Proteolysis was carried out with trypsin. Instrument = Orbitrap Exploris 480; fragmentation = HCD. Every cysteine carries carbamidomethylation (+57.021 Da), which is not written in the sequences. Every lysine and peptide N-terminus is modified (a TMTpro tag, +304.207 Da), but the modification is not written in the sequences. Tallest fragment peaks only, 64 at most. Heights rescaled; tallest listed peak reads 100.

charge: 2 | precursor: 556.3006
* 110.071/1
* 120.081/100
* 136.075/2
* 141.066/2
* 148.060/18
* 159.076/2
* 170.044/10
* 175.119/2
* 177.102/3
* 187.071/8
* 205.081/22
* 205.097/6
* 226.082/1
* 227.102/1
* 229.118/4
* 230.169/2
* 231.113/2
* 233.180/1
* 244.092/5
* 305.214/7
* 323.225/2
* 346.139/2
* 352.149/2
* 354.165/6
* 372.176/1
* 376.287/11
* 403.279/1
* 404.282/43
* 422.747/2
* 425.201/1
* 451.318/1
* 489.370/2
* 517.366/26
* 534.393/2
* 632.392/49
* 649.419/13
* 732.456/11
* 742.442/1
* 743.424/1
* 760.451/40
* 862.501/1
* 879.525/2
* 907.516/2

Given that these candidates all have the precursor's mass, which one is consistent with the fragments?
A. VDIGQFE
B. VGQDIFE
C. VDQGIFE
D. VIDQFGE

Candidate D. A count of matched b and y ions gives 3 for A, 2 for B, 2 for C and 8 for D.

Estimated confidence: 0.90
Next best: VLDQFGE (0.10)
Marked peaks (first sequence):
ion	m/z
imm(F)	120.08
y1	148.06
internal FG-CO	177.10
y2-H2O	187.07
y2	205.08
internal FG	205.10
internal ID	229.12
internal DQ	244.09
intact tag	305.21
y3	352.15
a1	376.29
b1	404.28
a2	489.37
b2	517.37
b3	632.39
a4	732.46
b4-H2O	742.44
b4-NH3	743.42
b4	760.45
a5	879.53
b5	907.52